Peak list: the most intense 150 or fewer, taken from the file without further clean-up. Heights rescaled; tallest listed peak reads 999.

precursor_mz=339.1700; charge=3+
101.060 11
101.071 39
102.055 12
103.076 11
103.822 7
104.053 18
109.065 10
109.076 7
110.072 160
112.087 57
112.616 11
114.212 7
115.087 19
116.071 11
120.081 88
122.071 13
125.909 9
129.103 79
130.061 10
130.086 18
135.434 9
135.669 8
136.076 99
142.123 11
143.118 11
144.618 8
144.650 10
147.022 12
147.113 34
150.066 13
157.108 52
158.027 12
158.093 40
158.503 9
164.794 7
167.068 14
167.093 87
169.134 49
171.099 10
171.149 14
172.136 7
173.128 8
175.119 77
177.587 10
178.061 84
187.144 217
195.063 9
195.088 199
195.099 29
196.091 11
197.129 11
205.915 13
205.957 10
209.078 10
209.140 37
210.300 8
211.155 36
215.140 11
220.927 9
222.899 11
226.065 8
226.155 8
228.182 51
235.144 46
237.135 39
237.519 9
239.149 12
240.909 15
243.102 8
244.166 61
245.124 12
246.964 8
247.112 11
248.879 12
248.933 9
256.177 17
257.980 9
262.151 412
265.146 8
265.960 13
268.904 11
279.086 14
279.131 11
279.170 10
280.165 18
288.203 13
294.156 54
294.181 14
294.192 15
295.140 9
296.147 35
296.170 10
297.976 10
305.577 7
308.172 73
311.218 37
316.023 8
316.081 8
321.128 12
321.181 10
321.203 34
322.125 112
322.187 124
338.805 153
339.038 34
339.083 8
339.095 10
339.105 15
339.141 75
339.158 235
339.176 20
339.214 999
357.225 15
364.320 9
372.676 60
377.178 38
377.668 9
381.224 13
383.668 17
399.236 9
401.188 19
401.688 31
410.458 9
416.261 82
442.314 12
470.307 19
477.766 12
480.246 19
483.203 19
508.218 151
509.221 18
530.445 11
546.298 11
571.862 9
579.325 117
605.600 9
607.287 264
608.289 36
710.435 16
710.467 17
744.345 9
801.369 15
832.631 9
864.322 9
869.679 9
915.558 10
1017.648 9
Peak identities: 175.119 = y(1) +R; 262.151 = y(2) +S; 377.178 = y(3) +D; 508.218 = y(4) +M; 607.287 = y(5) +V; 744.345 = y(6) +H; 372.676 = y(6)++; 801.369 = y(7) +G; 401.188 = y(7)++; 215.140 = b(2) +TL; 157.108 = y(1)-H2O; 158.093 = y(1)-NH3; 245.124 = y(2)-NH3; 295.140 = y(5)-H2O++; 197.129 = b(2)-H2O; 187.144 = a(2); 244.166 = a(3); 294.156 = int GHV; 308.172 = int LGH; 483.203 = int HVMD; 104.053 = M immonium; 110.072 = H immonium; 112.087 = R-NH3 immonium; 509.221 = y(4) iso1; 608.289 = y(5) iso1
Best hit: TLGHVMDSR
Chance of being right: 90%
Close rivals: none in contention
PTMs: none; Explained intensity: 32%; Protein match: Chromatin remodeling regulator CECR2 (CECR2, Q9BXF3); Location: 824-832; Organism: Homo sapiens; Residues whose order the peaks leave open: T1-L2

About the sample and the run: Origin (species): Homo sapiens. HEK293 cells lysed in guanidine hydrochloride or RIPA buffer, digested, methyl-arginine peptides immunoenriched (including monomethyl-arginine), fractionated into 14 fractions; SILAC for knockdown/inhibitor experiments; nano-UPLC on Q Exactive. Cleavage enzyme: trypsin. The experiment used HCD for fragmentation.